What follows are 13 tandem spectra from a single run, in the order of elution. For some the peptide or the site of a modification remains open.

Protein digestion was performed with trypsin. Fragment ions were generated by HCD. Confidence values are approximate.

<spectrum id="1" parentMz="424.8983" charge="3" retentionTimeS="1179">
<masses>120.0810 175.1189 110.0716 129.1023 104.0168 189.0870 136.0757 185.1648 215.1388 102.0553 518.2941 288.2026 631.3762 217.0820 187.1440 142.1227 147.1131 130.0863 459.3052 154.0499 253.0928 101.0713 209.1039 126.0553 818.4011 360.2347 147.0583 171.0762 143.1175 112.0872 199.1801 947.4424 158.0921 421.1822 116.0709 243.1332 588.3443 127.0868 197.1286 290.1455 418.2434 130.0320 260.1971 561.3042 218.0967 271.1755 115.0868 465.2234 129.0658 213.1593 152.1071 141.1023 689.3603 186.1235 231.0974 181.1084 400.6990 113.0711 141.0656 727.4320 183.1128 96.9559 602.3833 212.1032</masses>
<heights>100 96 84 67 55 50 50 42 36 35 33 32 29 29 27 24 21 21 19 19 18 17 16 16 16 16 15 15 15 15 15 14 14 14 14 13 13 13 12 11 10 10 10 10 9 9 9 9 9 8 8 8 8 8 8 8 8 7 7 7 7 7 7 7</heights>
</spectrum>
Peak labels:
* 175.1189 = y1 +R
* 290.1455 = y2 +D
* 418.2434 = y3 +K
* 561.3042 = y4 +E[Methyl]
* 689.3603 = y5 +Q
* 818.4011 = y6 +E
* 947.4424 = y7 +E
* 213.1593 = b2 +VL
* 158.0921 = y1-NH3
* 400.6990 = y6-H2O 2+
* 465.2234 = y7-H2O 2+
* 185.1648 = a2
* 101.0713 = imm(Q)
* 102.0553 = imm(E)
* 112.0872 = imm(R-NH3)
Top candidate: VLLEEQE[Methyl]KDR
Confidence: 85%
Precursor mass error: +0.7 ppm | Share of listed intensity explained: 23% | Measured neutral mass: 1271.673 Da

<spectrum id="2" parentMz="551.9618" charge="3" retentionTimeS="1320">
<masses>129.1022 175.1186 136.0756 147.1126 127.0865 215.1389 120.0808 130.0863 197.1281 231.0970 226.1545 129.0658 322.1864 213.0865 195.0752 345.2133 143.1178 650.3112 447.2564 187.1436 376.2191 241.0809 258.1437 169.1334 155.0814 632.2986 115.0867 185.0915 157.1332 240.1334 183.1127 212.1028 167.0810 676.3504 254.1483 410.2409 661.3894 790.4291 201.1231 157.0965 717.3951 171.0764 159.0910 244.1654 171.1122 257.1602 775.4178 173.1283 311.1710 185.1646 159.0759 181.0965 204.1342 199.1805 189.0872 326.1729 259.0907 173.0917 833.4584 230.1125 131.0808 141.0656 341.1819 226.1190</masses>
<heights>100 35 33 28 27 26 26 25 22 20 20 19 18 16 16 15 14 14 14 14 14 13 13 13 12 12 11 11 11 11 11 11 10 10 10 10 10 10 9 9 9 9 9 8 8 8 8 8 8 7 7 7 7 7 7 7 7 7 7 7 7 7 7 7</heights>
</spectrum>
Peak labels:
* 147.1126 = y1 +K
* 376.2191 = y3 +TQ
* 447.2564 = y4 +A
* 661.3894 = y6 +TL
* 790.4291 = y7 +E
* 259.0907 = b2 +EE
* 129.1022 = y1-H2O
* 130.0863 = y1-NH3
* 257.1602 = y2-H2O
* 258.1437 = y2-NH3
* 241.0809 = b2-H2O
* 650.3112 = b6-H2O
* 231.0970 = a2
* 326.1729 = int PVE
* 410.2409 = int PKPS
Top candidate: EEPKPSPVETLATQK
Confidence: 90%
Precursor mass error: +0.9 ppm | Share of listed intensity explained: 33% | Measured neutral mass: 1652.864 Da

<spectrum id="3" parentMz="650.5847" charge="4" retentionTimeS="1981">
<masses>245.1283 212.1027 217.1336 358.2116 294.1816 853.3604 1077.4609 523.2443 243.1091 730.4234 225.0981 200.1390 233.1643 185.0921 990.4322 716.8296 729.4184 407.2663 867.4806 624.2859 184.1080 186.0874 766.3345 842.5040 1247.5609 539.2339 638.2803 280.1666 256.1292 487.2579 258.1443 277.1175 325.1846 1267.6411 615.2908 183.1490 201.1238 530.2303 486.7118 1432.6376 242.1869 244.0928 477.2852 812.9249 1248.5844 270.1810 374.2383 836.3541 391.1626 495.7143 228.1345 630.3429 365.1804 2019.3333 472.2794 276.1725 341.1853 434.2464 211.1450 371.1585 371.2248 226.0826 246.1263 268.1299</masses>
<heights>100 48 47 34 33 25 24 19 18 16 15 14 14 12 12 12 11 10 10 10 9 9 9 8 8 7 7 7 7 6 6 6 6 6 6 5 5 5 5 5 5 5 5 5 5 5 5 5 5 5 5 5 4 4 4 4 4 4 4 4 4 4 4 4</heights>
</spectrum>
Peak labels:
* 523.2443 = y5
* 638.2803 = y6 +D
* 766.3345 = y7 +Q
* 853.3604 = y8 +S
* 990.4322 = y9 +H
* 495.7143 = y9 2+
* 1077.4609 = y10 +S
* 539.2339 = y10 2+
* 1247.5609 = y12 +GI
* 624.2859 = y12 2+
* 1432.6376 = y14 +GQ
* 716.8296 = y14 2+
* 242.1869 = b2 +IK
* 371.2248 = b3 +E
* 472.2794 = b4 +T
* 630.3429 = b6 +AS
* 729.4184 = b7 +V
* 842.5040 = b8 +L
* 245.1283 = y2-NH3
* 836.3541 = y8-NH3
* 486.7118 = y9-H2O 2+
* 530.2303 = y10-H2O 2+
* 615.2908 = y12-H2O 2+
* 183.1490 = int LP-CO
* 184.1080 = int PN-CO
* 186.0874 = int GQ
* 200.1390 = int NI-CO
* 201.1238 = int IS
* 211.1450 = int LP
* 212.1027 = int PN
* 225.0981 = int SH
* 228.1345 = int NI
* 243.1091 = int GQG
* 244.0928 = int QD
* 258.1443 = int KE
* 730.4234 = b7 iso1
Top candidate: IKETASVLPNIGQGISHSQDSSSSR isolated at M+1
Confidence: 99%
Share of listed intensity explained: 64% | Measured neutral mass: 2598.310 Da (M+1 peak)

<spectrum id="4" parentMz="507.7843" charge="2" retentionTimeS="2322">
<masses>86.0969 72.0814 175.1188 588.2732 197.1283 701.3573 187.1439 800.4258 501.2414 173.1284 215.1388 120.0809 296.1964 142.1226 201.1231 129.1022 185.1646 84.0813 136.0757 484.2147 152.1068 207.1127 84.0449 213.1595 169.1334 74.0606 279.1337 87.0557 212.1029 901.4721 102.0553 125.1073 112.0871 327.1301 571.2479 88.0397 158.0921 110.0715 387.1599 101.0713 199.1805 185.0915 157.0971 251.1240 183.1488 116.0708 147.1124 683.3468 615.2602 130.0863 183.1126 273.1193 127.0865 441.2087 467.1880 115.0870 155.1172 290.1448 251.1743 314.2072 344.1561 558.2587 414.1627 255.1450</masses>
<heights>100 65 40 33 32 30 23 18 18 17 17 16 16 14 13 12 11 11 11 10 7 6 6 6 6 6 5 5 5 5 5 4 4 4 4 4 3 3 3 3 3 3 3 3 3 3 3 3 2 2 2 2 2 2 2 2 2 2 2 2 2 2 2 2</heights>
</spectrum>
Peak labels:
* 175.1188 = y1 +R
* 290.1448 = y2 +D
* 501.2414 = y4 +PN
* 251.1240 = y4 2+
* 588.2732 = y5 +S
* 701.3573 = y6 +L
* 800.4258 = y7 +V
* 901.4721 = y8 +T
* 215.1388 = b2 +LT
* 314.2072 = b3 +V
* 158.0921 = y1-NH3
* 273.1193 = y2-NH3
* 387.1599 = y3-NH3
* 484.2147 = y4-NH3
* 571.2479 = y5-NH3
* 683.3468 = y6-H2O
* 197.1283 = b2-H2O
* 296.1964 = b3-H2O
* 187.1439 = a2
* 157.0971 = int SP-CO
* 173.1284 = int TV-CO
* 183.1126 = int TV-H2O
* 185.0915 = int SP
* 185.1646 = int VL-CO
* 201.1231 = int TV
* 212.1029 = int PN
* 213.1595 = int VL
* 327.1301 = int PND
* 414.1627 = int SPND
* 72.0814 = imm(V)
* 74.0606 = imm(T)
* 86.0969 = imm(L/I)
* 87.0557 = imm(N)
* 88.0397 = imm(D)
* 112.0871 = imm(R-NH3)
Top candidate: LTVLSPNDR
Confidence: 99%
Precursor mass error: +3.4 ppm | Share of listed intensity explained: 78% | Measured neutral mass: 1013.554 Da | Cleavage: one end was not made by the enzyme

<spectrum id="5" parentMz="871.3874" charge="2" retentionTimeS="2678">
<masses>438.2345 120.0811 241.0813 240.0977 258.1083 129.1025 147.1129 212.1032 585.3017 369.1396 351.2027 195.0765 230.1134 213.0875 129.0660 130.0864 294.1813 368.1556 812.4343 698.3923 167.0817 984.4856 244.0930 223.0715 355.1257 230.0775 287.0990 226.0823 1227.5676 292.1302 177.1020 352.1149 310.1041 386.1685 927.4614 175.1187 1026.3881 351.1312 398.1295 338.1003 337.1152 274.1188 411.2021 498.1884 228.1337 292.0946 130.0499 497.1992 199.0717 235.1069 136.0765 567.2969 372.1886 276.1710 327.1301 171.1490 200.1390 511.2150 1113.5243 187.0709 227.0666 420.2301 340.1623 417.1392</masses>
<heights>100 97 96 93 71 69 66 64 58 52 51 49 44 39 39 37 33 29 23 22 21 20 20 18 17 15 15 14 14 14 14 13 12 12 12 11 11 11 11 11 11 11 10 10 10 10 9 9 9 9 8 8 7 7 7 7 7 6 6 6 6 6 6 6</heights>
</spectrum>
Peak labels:
* 147.1129 = y1 +K
* 294.1813 = y2 +F
* 351.2027 = y3 +G
* 438.2345 = y4 +S
* 585.3017 = y5 +F
* 698.3923 = y6 +I
* 812.4343 = y7 +N
* 927.4614 = y8 +N[Deamidated]
* 984.4856 = y9 +G
* 1113.5243 = y10 +E
* 1227.5676 = y11 +N
* 258.1083 = b2 +QE
* 386.1685 = b3 +Q
* 129.1025 = y1-H2O
* 130.0864 = y1-NH3
* 276.1710 = y2-H2O
* 420.2301 = y4-H2O
* 567.2969 = y5-H2O
* 240.0977 = b2-H2O
* 241.0813 = b2-NH3
* 368.1556 = b3-H2O
* 369.1396 = b3-NH3
* 497.1992 = b4-H2O
* 498.1884 = b4-NH3
* 1026.3881 = b9-H2O
* 230.1134 = a2
* 187.0709 = int EG
* 200.1390 = int NI-CO
* 226.0823 = int EN-H2O
* 228.1337 = int NI
* 230.0775 = int N[Deamidated]N
* 235.1069 = int FS
* 244.0930 = int EN
* 274.1188 = int FSG-H2O
* 287.0990 = int GN[Deamidated]N
* 292.1302 = int FSG
* 120.0811 = imm(F)
Top candidate: QEQENEGN[Deamidated]NIFSGFK
Confidence: 95%
Precursor mass error: +0.7 ppm | Share of listed intensity explained: 73% | Measured neutral mass: 1740.760 Da

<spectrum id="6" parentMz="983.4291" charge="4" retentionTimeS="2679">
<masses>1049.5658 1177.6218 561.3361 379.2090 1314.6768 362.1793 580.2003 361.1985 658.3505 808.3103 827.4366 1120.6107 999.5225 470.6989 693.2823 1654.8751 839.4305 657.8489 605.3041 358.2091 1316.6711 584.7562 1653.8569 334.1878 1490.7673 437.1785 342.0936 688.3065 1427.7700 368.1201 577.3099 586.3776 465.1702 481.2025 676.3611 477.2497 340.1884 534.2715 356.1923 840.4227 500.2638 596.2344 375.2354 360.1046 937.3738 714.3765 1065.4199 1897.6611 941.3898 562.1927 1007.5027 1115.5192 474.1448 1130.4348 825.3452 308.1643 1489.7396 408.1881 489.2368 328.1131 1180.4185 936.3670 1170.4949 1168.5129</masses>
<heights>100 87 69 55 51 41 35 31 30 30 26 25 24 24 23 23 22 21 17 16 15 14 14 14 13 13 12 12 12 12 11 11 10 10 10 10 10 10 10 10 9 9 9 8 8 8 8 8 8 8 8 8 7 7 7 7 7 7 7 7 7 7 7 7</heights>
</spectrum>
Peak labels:
* 375.2354 = y3 +TVR
* 561.3361 = y5 +SV
* 676.3611 = y6 +D
* 839.4305 = y7 +Y
* 1049.5658 = y9 +PI
* 1120.6107 = y10 +A
* 1177.6218 = y11 +G
* 1314.6768 = y12 +H
* 657.8489 = y12 2+
* 1427.7700 = y13 +I
* 714.3765 = y13 2+
* 1653.8569 = y15 +PE
* 827.4366 = y15 2+
* 379.2090 = b3 +QHI
* 358.2091 = y3-NH3
* 658.3505 = y6-H2O
* 361.1985 = b3-H2O
* 362.1793 = b3-NH3
* 688.3065 = b6-H2O
* 941.3898 = b8-NH3
* 470.6989 = b8-H2O 2+
* 1168.5129 = b10-H2O
* 584.7562 = b10-H2O 2+
* 328.1131 = int PDD
* 340.1884 = int PEI
* 342.0936 = int EDD-H2O
* 360.1046 = int EDD
* 368.1201 = int DDH
* 465.1702 = int PDDH
* 474.1448 = int DDQD
* 477.2497 = int PEIH
* 481.2025 = int DHDL
* 489.2368 = int PIYD
* 534.2715 = int PEIHG
* 580.2003 = int PDDHD
* 605.3041 = int PEIHGA
* 693.2823 = int PDDHDL
Top candidate: QHIPDDHDLDQEDDEDDQDPEIHGAPIYDSVTVR isolated at M+2
Confidence: 35%
Also possible: QHIPDDHDLDQ[Deamidated]EDDEDDQDPEIHGAPIYDSVTVR isolated at M+1 (30%); QHIPDDHDLDQEDDEDDQ[Deamidated]DPEIHGAPIYDSVTVR isolated at M+1 (20%)
A deamidated peptide is hard to tell from a heavier isotope of the unmodified one.
Measured neutral mass: 3929.687 Da (M+2 peak)

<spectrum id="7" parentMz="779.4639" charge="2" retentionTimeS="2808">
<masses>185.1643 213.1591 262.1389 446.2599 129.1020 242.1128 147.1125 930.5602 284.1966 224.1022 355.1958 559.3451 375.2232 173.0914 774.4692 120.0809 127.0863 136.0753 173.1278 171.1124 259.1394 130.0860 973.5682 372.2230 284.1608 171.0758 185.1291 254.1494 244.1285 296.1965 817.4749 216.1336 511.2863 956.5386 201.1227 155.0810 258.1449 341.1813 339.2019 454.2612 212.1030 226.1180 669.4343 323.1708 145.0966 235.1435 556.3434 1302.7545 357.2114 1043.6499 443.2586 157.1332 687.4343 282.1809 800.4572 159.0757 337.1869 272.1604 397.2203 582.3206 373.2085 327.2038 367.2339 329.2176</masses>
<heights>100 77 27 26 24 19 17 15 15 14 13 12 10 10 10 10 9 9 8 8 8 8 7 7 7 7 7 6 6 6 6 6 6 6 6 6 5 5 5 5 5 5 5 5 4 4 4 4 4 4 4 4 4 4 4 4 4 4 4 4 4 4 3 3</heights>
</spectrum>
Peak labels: no assignments
Top candidate: no peptide assigned
Measured neutral mass: 1556.913 Da

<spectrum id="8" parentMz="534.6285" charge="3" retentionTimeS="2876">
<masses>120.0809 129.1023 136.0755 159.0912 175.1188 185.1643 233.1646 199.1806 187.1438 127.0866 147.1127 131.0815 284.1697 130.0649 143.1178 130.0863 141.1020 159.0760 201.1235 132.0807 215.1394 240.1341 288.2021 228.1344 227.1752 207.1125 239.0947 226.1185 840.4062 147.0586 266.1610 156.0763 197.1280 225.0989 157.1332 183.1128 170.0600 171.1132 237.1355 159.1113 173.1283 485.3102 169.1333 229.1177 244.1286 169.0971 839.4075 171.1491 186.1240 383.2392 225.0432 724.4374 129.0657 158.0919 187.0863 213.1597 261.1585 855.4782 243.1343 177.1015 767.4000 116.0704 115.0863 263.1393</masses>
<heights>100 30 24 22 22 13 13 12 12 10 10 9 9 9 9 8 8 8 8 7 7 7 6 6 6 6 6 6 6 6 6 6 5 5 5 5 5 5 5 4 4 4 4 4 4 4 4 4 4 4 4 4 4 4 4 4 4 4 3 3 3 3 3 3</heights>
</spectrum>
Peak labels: no assignments
Top candidate: unknown
Measured neutral mass: 1600.864 Da

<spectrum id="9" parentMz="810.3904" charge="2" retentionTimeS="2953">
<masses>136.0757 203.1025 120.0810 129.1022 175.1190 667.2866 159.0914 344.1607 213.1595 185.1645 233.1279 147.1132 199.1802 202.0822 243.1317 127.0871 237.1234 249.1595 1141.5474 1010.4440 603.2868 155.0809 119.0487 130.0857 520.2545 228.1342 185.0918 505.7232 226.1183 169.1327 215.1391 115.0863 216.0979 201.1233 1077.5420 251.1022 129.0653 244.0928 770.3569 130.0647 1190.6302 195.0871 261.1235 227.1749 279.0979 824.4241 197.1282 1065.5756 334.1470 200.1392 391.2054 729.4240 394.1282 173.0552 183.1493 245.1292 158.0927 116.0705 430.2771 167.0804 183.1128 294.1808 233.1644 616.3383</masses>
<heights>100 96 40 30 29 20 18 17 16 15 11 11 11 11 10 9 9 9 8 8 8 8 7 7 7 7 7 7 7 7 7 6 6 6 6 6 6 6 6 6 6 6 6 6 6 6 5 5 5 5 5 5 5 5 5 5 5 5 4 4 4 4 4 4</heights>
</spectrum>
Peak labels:
* 203.1025 = y2 +PS
* 195.0871 = b2 +HG
* 391.2054 = b4 +PV
* 520.2545 = b5 +E
* 667.2866 = b6 +M[Oxidation]
* 1141.5474 = b10
* 185.0918 = y2-H2O
* 603.2868 = b6-CH4SO
* 1010.4440 = b9-H2O
* 505.7232 = b9-H2O 2+
* 1077.5420 = b10-CH4SO
* 136.0757 = imm(Y)
Top candidate: HGPVEM[Oxidation]PYTLLYPS
Confidence: 70%
Measured neutral mass: 1618.766 Da

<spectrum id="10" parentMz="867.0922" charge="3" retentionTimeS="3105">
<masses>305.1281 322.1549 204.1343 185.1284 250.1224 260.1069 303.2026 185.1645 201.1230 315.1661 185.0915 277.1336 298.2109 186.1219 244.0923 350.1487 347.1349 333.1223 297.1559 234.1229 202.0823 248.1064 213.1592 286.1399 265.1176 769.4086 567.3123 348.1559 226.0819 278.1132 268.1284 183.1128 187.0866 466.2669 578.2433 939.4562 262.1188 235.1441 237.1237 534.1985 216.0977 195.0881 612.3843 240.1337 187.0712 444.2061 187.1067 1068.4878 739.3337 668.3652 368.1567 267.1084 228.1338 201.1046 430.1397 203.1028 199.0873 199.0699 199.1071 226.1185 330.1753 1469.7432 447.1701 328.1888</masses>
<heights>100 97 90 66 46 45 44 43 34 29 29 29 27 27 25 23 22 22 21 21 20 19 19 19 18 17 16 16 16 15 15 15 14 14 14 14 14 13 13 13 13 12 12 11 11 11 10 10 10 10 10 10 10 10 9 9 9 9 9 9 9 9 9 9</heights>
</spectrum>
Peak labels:
* 204.1343 = y2 +GK
* 303.2026 = y3 +V
* 466.2669 = y4 +Y
* 567.3123 = y5 +T
* 668.3652 = y6 +T
* 769.4086 = y7 +T
* 1469.7432 = y14
* 350.1487 = b2 +WY
* 186.1219 = y2-H2O
* 187.1067 = y2-NH3
* 447.1701 = b3-NH3
* 534.1985 = b4-NH3
* 322.1549 = a2
* 297.1559 = int NSI-H2O
* 315.1661 = int NSI
* 368.1567 = int TEH
* 444.2061 = int SLNE
Top candidate: WYNSIVTEHGTSLNEVTTTYVGK
Confidence: 90%
Precursor mass error: -2.1 ppm | Share of listed intensity explained: 32% | Measured neutral mass: 2598.255 Da

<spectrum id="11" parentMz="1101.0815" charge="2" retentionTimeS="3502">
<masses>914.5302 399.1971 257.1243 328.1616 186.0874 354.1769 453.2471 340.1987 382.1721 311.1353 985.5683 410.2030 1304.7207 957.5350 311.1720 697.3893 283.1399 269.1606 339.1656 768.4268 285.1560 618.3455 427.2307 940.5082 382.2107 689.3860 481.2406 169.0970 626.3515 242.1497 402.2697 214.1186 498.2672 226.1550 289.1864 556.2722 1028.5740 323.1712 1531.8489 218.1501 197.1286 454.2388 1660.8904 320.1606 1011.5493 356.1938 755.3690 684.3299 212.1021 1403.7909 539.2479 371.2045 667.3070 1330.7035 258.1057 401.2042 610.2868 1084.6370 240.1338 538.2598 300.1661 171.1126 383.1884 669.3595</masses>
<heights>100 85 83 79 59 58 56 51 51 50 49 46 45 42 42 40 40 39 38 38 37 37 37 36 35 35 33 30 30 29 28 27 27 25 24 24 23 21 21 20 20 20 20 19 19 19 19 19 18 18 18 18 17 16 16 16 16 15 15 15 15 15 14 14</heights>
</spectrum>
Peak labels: no assignments
Top candidate: unknown
Measured neutral mass: 2200.148 Da

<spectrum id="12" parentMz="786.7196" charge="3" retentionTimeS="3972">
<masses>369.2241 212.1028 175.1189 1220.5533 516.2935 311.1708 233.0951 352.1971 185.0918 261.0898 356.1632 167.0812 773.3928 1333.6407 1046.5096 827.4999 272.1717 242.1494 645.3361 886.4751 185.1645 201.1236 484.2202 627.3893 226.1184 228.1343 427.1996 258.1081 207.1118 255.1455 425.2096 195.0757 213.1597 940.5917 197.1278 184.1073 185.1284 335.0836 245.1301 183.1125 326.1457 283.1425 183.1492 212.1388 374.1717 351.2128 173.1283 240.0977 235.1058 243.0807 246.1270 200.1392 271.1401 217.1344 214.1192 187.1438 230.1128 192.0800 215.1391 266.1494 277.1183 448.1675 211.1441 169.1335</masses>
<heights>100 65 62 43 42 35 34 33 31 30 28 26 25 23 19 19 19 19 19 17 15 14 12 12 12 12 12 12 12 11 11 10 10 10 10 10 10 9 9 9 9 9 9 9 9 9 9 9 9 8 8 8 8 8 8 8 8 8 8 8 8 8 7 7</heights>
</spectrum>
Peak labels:
* 175.1189 = y1 +R
* 272.1717 = y2 +P
* 369.2241 = y3 +P
* 516.2935 = y4 +F
* 645.3361 = y5 +E
* 773.3928 = y6 +Q
* 886.4751 = y7 +L
* 1046.5096 = y8 +C[Carbamidomethyl]
* 1220.5533 = y9 +C[Propionamide]
* 1333.6407 = y10 +I
* 261.0898 = b2 +EM
* 374.1717 = b3 +L
* 255.1455 = y2-NH3
* 351.2128 = y3-H2O
* 352.1971 = y3-NH3
* 243.0807 = b2-H2O
* 356.1632 = b3-H2O
* 427.1996 = b4-H2O
* 484.2202 = b5-H2O
* 233.0951 = a2
* 184.1073 = int NP-CO
* 185.1284 = int LA
* 185.1645 = int VI-CO
* 212.1028 = int NP
* 213.1597 = int VI
* 214.1192 = int VN
* 228.1343 = int AGV
* 230.1128 = int QE-CO
* 240.0977 = int QE-H2O
* 242.1494 = int LQ
* 245.1301 = int ML
* 258.1081 = int QE
* 271.1401 = int GVN
* 277.1183 = int EF
* 311.1708 = int VNP
* 326.1457 = int NPN
* 335.0836 = int C[Propionamide]C[Carbamidomethyl]
* 448.1675 = int IC[Propionamide]C[Carbamidomethyl]
Top candidate: EMLAGVNPNVIC[Propionamide]C[Carbamidomethyl]LQEFPPR
Confidence: 90%
Precursor mass error: +1.7 ppm | Share of listed intensity explained: 74% | Measured neutral mass: 2357.137 Da

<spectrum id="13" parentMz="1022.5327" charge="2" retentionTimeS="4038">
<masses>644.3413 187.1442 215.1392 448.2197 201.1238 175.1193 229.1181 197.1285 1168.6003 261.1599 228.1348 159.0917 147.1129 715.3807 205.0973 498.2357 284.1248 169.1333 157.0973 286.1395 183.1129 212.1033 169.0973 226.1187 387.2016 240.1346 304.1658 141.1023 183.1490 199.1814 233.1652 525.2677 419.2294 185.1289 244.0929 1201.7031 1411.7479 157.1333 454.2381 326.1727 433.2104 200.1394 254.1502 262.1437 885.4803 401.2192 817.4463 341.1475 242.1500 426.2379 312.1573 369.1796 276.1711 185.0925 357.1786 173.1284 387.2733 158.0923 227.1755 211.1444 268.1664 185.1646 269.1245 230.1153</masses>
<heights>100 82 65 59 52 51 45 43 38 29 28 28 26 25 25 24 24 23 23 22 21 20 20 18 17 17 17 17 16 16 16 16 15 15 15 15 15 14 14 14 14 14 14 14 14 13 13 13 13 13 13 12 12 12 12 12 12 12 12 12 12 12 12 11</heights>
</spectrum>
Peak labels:
* 147.1129 = y1 +K
* 448.2197 = y3 +WD
* 644.3413 = y5 +PV
* 715.3807 = y6 +A
* 885.4803 = y8 +GL
* 1168.6003 = y11 +PAD
* 215.1392 = b2 +TL
* 419.2294 = b4 +FG
* 197.1285 = b2-H2O
* 401.2192 = b4-H2O
* 187.1442 = a2
* 242.1500 = int GLA
* 244.0929 = int ADG
* 268.1664 = int APV
* 284.1248 = int PAD
* 286.1395 = int GVE
* 304.1658 = int FGV
* 326.1727 = int VEP
* 341.1475 = int PADG
* 357.1786 = int ADGL
* 433.2104 = int FGVE
* 498.2357 = int PVWD
* 525.2677 = int PADGLA
* 159.0917 = imm(W)
Top candidate: TLFGVEVEPADGLAPVWDK isolated at M+1
Confidence: 90%
Share of listed intensity explained: 49% | Measured neutral mass: 2043.051 Da (M+1 peak)